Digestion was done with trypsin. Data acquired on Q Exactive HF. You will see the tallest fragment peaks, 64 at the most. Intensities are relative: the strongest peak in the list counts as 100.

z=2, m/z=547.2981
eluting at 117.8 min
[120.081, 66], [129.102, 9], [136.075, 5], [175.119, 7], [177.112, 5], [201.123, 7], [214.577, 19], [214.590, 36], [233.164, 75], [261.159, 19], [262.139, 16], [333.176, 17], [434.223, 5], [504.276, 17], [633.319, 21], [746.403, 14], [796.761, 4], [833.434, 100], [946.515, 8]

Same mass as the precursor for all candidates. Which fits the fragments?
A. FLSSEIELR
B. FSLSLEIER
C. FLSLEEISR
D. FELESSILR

The answer is C.

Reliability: confident, 99%
Peak identities:
ion	m/z
imm. F	120.08
y1	175.12
int LS	201.12
a2	233.16
b2	261.16
y4	504.28
y5	633.32
y6	746.40
y7	833.43
y8	946.52